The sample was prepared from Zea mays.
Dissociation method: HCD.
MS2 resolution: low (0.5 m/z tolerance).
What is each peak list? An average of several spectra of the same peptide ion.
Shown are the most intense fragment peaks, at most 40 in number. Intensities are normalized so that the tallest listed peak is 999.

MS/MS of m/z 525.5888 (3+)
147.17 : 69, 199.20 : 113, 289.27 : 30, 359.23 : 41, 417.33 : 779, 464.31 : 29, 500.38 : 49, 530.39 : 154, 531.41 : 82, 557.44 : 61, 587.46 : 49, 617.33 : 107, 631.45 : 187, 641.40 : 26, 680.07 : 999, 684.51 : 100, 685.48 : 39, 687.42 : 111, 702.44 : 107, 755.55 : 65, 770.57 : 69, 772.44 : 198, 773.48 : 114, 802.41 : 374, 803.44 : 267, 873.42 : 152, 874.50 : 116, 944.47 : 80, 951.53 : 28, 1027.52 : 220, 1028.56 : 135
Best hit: RSEGADADAATLAGGGR
Posterior probability: 90%
Modifications: none
Molecular formula: C61H103N23O26
Ion assignments: 289.27 y3, 417.33 y5, 530.39 y6, 631.45 y7, 687.42 b7, 702.44 y8, 755.55 y9-H2O, 802.41 b8, 873.42 b9, 944.47 b10, 1027.52 b11-H2O, 1028.56 b11-H2O isotope